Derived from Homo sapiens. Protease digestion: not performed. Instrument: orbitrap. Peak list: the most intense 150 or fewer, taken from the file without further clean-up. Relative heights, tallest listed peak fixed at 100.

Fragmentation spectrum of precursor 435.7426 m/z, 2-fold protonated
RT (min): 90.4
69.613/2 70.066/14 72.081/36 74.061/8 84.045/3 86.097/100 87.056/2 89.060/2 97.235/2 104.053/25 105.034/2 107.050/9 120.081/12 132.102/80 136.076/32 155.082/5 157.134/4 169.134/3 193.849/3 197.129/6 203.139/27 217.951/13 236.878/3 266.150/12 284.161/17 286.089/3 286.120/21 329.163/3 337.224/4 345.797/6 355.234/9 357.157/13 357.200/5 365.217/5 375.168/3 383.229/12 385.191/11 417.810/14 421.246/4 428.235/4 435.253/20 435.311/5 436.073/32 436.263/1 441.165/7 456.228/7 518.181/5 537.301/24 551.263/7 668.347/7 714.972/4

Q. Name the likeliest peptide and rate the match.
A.
1) VPSVPGMAL	99%

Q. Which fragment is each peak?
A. 132.102 y1, 203.139 y2, 197.129 b2, 284.161 b3, 383.229 b4, 537.301 b6, 668.347 b7, 266.150 b3-H2O, 365.217 b4-H2O, 169.134 a2, 355.234 a4, 155.082 internal PG, 286.120 internal PGM, 357.157 internal PGMA, 385.191 internal VPGM, 70.066 imm P, 72.081 imm V, 86.097 imm L/I, 104.053 imm M

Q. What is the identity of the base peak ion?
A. Peak m/z 86.097 -> imm L/I: the immonium ion of leucine or isoleucine.

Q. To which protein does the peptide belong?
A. 2'-5'-oligoadenylate synthase 3 (OAS3, Q9Y6K5), residues 398 to 406.